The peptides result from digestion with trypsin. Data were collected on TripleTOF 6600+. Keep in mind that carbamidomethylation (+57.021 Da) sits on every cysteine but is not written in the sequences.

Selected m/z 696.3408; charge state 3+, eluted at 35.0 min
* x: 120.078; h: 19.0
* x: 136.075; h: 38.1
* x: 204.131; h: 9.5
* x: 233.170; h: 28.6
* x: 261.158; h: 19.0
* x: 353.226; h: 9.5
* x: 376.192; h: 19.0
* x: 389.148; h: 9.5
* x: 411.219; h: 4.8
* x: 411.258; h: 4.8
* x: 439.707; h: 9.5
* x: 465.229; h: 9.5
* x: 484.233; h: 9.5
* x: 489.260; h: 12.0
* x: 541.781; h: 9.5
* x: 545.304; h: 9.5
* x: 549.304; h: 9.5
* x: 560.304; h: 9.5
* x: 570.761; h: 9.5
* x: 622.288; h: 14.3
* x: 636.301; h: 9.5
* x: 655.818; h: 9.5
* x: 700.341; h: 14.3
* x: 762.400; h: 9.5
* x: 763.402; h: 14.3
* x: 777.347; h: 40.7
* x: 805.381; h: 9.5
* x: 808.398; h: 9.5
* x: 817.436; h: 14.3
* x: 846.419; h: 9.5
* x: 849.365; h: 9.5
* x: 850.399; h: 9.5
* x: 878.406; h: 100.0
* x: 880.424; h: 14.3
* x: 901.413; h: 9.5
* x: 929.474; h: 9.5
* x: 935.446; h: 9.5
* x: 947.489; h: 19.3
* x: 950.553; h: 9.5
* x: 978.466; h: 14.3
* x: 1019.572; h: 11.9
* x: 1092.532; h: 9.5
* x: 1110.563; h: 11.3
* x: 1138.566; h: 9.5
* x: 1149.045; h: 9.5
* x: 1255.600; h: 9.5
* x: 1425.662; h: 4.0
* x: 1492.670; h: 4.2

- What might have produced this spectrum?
  FIDISSVANYVTGCDQLGK
Confidence: 0.99
Runners-up: n/a

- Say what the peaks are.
  204.131	y2
560.304	y5
777.347	y7
878.406	y8
439.707	y8++
570.761	y10++
261.158	b2
376.192	b3
762.400	b7
947.489	b9
1110.563	b10
929.474	b9-H2O
1092.532	b10-H2O
120.078	F immonium
136.075	Y immonium

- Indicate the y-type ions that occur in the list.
  y2, y5, y7, y8 and y10.

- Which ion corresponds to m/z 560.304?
  That's y5 at m/z 560.304, in other words the last 5 residues (DQLGK), charge 1+.

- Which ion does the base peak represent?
  The peak at m/z 878.406 is assigned to y8, which represents the last 8 residues (TGCDQLGK), charge 1+.

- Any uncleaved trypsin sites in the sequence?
  The peptide contains none.